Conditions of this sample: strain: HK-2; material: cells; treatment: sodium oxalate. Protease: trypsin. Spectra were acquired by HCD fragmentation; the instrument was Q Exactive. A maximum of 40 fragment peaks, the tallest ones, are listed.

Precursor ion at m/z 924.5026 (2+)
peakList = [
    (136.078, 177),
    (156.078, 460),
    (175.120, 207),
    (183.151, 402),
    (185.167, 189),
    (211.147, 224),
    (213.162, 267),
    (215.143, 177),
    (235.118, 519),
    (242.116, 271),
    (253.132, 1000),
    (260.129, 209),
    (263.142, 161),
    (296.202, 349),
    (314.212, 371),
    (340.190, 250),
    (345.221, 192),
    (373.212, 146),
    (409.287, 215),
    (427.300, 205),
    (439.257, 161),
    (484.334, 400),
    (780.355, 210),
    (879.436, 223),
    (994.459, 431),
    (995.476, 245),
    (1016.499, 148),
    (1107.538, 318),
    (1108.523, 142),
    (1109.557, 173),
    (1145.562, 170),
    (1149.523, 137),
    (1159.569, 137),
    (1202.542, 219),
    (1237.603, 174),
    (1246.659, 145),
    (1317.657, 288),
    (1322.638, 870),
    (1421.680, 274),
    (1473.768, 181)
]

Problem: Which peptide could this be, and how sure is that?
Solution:
1. VLTLVSQIDVNNEFEK [firm, 99%]

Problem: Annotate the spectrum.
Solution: a2 185.167; b2 213.162; b3-H2O 296.202; b3 314.212; b4-H2O 409.287; b4 427.300; y6 780.355; y7 879.436; y8 994.459; y9 1107.538; y11 1322.638; y12 1421.680